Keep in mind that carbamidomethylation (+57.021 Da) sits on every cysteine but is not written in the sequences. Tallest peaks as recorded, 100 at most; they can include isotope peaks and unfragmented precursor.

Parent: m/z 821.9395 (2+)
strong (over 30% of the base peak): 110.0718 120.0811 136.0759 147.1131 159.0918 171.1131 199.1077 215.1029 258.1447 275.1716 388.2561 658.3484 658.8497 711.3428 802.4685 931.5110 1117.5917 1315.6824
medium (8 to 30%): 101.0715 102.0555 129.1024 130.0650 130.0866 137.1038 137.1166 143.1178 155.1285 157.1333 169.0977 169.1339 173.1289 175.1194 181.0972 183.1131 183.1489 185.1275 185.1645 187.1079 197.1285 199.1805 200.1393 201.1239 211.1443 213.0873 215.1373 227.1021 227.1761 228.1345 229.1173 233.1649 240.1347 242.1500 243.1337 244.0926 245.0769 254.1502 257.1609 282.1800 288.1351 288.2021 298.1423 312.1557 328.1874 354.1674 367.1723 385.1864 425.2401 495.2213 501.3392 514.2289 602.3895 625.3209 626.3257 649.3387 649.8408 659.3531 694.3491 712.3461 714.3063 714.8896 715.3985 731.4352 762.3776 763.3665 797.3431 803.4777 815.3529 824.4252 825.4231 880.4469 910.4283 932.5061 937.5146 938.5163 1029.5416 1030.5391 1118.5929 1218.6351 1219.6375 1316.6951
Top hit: VDLPTWEAETIIQK 99%
PTMs: none; Formula: C75H119N17O24; Mass error: +1.9 ppm; Matched intensity: 48%
Ions assigned:
147.1131,y1+
275.1716,y2+
388.2561,y3+
501.3392,y4+
602.3895,y5+
731.4352,y6+
802.4685,y7+
931.5110,y8+
1117.5917,y9+
1218.6351,y10+
1315.6824,y11+
658.3484,y11++
714.8896,y12++
215.1029,b2+
328.1874,b3+
425.2401,b4+
129.1024,y1-H2O+
130.0866,y1-NH3+
257.1609,y2-H2O+
258.1447,y2-NH3+
649.3387,y11-H2O++
649.8408,y11-NH3++
187.1079,a2+
385.1864,PTW internal
514.2289,PTWE internal
714.3063,PTWEAE internal
101.0715,imm(Q)
102.0555,imm(E)
159.0918,imm(W)
658.8497,y11++ 13C
659.3531,y11++ 13C2
803.4777,y7+ 13C
932.5061,y8+ 13C
1118.5929,y9+ 13C
1219.6375,y10+ 13C
1316.6951,y11+ 13C

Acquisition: Taxon: Homo sapiens. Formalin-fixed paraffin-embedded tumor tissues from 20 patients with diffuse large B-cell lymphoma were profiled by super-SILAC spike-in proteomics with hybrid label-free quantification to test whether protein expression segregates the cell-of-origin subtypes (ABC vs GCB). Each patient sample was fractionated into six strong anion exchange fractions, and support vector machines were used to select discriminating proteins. Enzyme: trypsin. Precursor fragmentation: HCD.